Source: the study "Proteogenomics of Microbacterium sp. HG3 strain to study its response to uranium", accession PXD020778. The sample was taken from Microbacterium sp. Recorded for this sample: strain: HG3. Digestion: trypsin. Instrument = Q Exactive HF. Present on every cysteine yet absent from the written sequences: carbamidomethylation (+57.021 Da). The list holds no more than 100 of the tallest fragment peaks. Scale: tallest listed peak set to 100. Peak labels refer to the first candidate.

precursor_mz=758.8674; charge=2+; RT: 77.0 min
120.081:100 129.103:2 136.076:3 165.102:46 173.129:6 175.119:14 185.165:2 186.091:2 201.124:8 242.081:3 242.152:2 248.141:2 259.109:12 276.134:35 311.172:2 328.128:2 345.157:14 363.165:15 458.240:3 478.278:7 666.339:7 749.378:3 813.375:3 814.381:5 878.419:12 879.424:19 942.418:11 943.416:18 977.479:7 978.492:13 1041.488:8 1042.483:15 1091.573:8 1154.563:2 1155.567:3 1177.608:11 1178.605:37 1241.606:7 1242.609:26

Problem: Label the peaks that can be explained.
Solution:
mz,ion
175.119,y1 +R
478.278,y4 +GFV
666.339,y6 +GM
813.375,y7 +M[Oxidation]
942.418,y8 +E
1041.488,y9 +V
1154.563,y10 +L
1241.606,y11 +S
276.134,b2 +FQ
363.165,b3 +S
749.378,y7-CH4SO
878.419,y8-CH4SO
1177.608,y11-CH4SO
259.109,b2-NH3
345.157,b3-H2O
458.240,b4-H2O
248.141,a2
173.129,internal-SL-CO
201.124,internal-SL
120.081,immonium F
1155.567,y10 M+1

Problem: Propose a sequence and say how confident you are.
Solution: FQSLVEM[Oxidation]GMGFVR 99%